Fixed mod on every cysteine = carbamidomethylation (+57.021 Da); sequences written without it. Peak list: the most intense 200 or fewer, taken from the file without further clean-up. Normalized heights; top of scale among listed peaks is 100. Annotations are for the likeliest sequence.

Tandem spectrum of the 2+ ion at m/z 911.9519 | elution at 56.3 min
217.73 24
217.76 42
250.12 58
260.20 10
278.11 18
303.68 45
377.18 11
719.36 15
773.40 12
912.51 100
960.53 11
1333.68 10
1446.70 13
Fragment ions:
250.12 → a2
260.20 → y2
278.11 → b2
377.18 → b3
719.36 → y6
773.40 → y13 2+
960.53 → y8
1446.70 → y12
Leading candidate: NYVNGEWKLSENEIK
Estimated confidence: 90%
Modifications: none
Elemental formula: C81H123N21O27
Monoisotopic mass: 1821.8897 Da
Error: -0.3 ppm
Explained intensity: 40%
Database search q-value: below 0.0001
Organism: Streptococcus mutans
Neutral mass: 1821.889 Da
Residues the ladder does not order: N1-Y2, N4-W7, K8-L9, S10-E13, I14-K15

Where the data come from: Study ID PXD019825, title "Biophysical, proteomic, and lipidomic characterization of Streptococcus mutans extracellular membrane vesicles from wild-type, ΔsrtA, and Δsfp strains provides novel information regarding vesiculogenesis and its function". The analysed material came from Streptococcus mutans serotype C. Recorded for this sample: material: cytoplasmic membrane; medium: Terleckyj defined medium; genotype: wild type. Digestion of the proteins employed trypsin. MS/MS acquired on Q Exactive HF.